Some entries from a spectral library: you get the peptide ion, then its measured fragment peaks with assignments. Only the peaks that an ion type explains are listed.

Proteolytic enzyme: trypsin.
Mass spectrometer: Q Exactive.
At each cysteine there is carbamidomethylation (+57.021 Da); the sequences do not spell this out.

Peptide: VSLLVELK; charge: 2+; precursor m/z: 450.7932
129.103=727 y1-H2O+,130.086=360 y1-NH3+,147.113=571 y1+
159.113=738 a2+,169.098=127 b2-H2O+,173.129=571 int SL-CO
185.165=309 int LV-CO,187.108=587 b2+,199.181=490 int LL-CO
201.124=700 int SL,213.160=494 int LV,227.175=555 int LL
229.118=516 int VE,242.187=106 y2-H2O+,243.133=86 int EL
260.197=999 y2+,282.182=263 b3-H2O+,296.198=81 int SLL-H2O
314.208=709 int SLL,326.244=116 int LLV,342.204=606 int LVE
371.230=519 y3-H2O+,389.241=364 y3+,413.278=103 b4+
455.285=251 int LLVE,488.308=733 y4+,601.394=778 y5+
714.469=448 y6+,801.506=764 y7+
Confidence: 0.99

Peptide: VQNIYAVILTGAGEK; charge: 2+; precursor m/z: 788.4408
129.102=112 y1-H2O+,136.075=278 Imm-Y,147.112=150 y1+
200.139=283 a2+,211.107=185 b2-NH3+,215.138=62 int LT
228.134=999 b2+,235.107=109 int YA,243.108=212 int QN
284.195=74 int AVI,325.149=98 b3-NH3+,333.176=134 y3+
342.176=561 b3+,348.191=62 int IYA,391.196=98 int NIY
404.212=117 y4+,427.268=82 a4+,447.258=89 int IYAV
455.259=81 b4+,461.232=321 y5+,562.281=422 y6+
675.366=330 y7+,887.516=192 y9+,958.556=289 y10+
1121.617=278 y11+
Confidence: 0.99

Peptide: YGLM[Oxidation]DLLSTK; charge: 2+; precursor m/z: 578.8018
104.053=43 Imm-M,129.102=192 y1-H2O+,130.086=174 y1-NH3+
136.076=999 Imm-Y,143.118=87 int GL-CO,147.113=186 y1+
171.112=55 int GL,193.098=41 a2+,221.092=212 b2+
248.161=61 y2+,263.071=60 int M[Oxidation]D,335.194=125 y3+
376.155=80 int LM[Oxidation]D,448.274=61 y4+,561.357=66 y5+
823.416=58 y7+
Confidence: 0.99

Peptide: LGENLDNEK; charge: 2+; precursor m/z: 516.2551
102.055=716 Imm-E,129.102=999 y1-H2O+,130.086=355 y1-NH3+
143.118=273 a2+,147.114=990 y1+,171.113=725 b2+
244.091=172 int EN,258.144=306 y2-H2O+,276.154=189 y2+
301.115=275 int GEN,390.197=577 y3+,472.203=165 int ENLD
505.223=777 y4+,732.351=340 y6+,918.408=922 y8+
Confidence: 0.99